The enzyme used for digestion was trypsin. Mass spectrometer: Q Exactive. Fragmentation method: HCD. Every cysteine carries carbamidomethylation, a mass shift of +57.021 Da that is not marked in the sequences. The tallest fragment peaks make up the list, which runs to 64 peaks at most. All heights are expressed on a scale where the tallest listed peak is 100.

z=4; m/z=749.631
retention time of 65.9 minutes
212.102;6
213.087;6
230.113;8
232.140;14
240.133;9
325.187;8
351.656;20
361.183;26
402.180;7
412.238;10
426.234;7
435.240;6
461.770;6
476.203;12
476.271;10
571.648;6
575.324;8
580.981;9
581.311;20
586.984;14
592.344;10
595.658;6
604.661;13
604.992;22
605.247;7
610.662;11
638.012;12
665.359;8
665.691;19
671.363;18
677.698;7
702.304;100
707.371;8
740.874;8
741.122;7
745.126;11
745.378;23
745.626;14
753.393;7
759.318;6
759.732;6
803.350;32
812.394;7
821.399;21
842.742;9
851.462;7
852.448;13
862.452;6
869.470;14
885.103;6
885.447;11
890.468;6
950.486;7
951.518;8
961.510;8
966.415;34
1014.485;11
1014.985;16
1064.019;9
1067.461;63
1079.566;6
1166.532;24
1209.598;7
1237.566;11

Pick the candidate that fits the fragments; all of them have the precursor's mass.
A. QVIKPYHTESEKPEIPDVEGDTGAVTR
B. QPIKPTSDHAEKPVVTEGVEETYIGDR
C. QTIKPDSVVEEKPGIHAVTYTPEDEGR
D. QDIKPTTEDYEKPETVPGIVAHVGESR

QTIKPDSVVEEKPGIHAVTYTPEDEGR, candidate C. Matching b and y ions: 4 for A, 0 for B, 21 for C and 1 for D.

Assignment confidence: 99%
Explained peaks:
y2: 232.140
y3: 361.183
y5: 605.247
y6: 702.304
y6^2: 351.656
y7: 803.350
y7^2: 402.180
y8: 966.415
y9: 1067.461
y10: 1166.532
y11: 1237.566
y15^2: 821.399
y16^2: 885.447
y18^2: 1014.485
y19^2: 1064.019
y24^3: 885.103
b2: 230.113
b8: 869.470
b8^2: 435.240
b16^3: 586.984
b17^3: 610.662
y15-H2O^2: 812.394
b2-H2O: 212.102
b2-NH3: 213.087
b3-H2O: 325.187
b6-H2O: 665.359
b8-H2O: 851.462
b8-NH3: 852.448
b8-H2O^2: 426.234
b9-NH3: 951.518
b10-H2O: 1079.566
b11-NH3: 1209.598
precursor-H2O^4: 745.126
precursor-NH3^4: 745.378
precursor-NH3^4 M+1: 745.626
y18^2 M+1: 1014.985